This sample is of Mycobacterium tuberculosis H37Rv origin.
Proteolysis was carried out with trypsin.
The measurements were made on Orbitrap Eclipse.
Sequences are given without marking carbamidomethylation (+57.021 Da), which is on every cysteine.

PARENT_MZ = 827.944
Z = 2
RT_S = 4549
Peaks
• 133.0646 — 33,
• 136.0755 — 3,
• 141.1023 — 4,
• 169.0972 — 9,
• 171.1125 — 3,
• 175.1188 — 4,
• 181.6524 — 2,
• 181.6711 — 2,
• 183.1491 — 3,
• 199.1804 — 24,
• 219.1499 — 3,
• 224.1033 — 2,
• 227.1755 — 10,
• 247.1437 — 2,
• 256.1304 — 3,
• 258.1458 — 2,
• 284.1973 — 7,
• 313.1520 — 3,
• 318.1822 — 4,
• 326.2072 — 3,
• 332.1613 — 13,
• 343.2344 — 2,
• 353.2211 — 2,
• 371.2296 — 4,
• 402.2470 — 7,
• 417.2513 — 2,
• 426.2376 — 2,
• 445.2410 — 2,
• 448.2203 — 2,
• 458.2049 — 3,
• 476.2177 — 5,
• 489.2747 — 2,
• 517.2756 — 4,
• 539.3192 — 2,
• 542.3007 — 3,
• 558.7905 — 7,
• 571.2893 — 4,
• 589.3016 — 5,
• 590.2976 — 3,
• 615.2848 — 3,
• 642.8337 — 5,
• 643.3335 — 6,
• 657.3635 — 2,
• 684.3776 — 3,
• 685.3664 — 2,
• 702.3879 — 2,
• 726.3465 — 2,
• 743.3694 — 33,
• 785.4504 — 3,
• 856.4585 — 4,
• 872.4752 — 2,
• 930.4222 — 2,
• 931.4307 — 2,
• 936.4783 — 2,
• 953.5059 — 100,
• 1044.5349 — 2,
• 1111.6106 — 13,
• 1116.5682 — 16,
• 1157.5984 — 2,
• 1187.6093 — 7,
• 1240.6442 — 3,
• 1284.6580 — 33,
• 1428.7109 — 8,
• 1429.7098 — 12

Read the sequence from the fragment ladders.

The neutral mass is 1653.873 Da for the 2+ precursor at m/z 827.944.

Reading the y ions from the C-terminus, with water plus a proton (19.018) as the start:
y1 175.1188: +156.1010 = R
y3 402.2470: +227.1282 = a gap (could be A + R, or L/I + N, or Q + V, in either order)
y4 517.2756: +115.0286 = D
y6 743.3694: +226.0938 = a gap (could be E + P, in either order)
y7 856.4585: +113.0891 = L/I
y8 953.5059: +97.0474 = P
y9 1116.5682: +163.0623 = Y
y10 1187.6093: +71.0411 = A
y11 1284.6580: +97.0487 = P
y13 1428.7109: +144.0529 = a gap (could be G + S, in either order)
Delta (MH+ - last y): 226.17 = a gap consistent with L/I + L/I

b ladder from the N-terminus, baseline proton = 1.007:
b2 227.1755: +226.1682 = a gap consistent with L/I + L/I
b3 284.1973: +57.0218 = G
b4 371.2296: +87.0323 = S
b6 539.3192: +168.0896 = a gap (could be A + P, in either order)
b7 702.3879: +163.0687 = Y

These singly charged ions give only part of the sequence: (226.1682 Da)GSPAYPL(226.0938 Da)D(227.1282 Da)R. I and L are not distinguished.

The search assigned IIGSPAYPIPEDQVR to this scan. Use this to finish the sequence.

II weighs 226.168, for the gap of 226.1682.
PE weighs 226.095, for the gap of 226.0938.
QV weighs 227.127, for the gap of 227.1282.
Its calculated mass is 1653.873 Da, and the precursor gives 1653.873.

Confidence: 99%
Peak labels: Imm-Y at 136.0755 | internal-PA-CO at 141.1023 | internal-PA at 169.0972 | internal-IG at 171.1125 | y1 at 175.1188 | a2 at 199.1804 | b2 at 227.1755 | internal-SPA at 256.1304 | internal-IGS at 258.1458 | b3 at 284.1973 | internal-GSPA at 313.1520 | internal-PAY at 332.1613 | a4 at 343.2344 | b4-H2O at 353.2211 | b4 at 371.2296 | y3 at 402.2470 | y4 at 517.2756 | b6 at 539.3192 | internal-PAYPI at 542.3007 | y9(2+) at 558.7905 | y11(2+) at 642.8337 | y11(2+) isotope at 643.3335 | b7-H2O at 684.3776 | b7 at 702.3879 | y6-NH3 at 726.3465 | y6 at 743.3694 | y7 at 856.4585 | y8-NH3 at 936.4783 | y8 at 953.5059 | y9 at 1116.5682 | y10 at 1187.6093 | y11 at 1284.6580 | y13 at 1428.7109 | y13 isotope at 1429.7098